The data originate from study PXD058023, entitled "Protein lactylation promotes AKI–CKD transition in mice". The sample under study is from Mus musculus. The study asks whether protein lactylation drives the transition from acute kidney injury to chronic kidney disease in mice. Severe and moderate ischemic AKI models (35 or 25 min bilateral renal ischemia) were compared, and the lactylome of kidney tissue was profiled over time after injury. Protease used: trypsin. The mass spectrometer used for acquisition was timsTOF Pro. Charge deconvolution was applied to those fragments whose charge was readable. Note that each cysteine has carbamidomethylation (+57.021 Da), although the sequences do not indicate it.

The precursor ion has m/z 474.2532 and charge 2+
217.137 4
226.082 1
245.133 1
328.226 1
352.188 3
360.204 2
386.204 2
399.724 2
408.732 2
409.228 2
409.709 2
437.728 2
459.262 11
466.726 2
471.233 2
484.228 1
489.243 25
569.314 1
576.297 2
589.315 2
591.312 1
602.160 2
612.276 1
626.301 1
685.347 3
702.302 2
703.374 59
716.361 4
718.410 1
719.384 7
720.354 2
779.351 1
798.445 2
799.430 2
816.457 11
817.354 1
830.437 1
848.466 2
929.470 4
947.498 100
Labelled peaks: y3 360.20, y4 489.24, y5 703.37, y5²⁺ 352.19, y6 816.46, y6²⁺ 408.73, b2 245.13, b3 459.26, b5 716.36, y4-H2O 471.23, y6-H2O 798.45, y6-NH3 799.43, y6-H2O²⁺ 399.72, a2 217.14, precursor 947.50, internal-LK[hydroxyisobutyryl] 328.23
Top hit: MLK[hydroxyisobutyryl]EQGR
How sure: 90%
Monoisotopic mass: 946.4906 Da | Intensity explained: 84% | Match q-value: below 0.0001 | Taxon: Mus musculus | Precursor neutral mass: 946.492 Da | Residues whose order the peaks leave open: G6-R7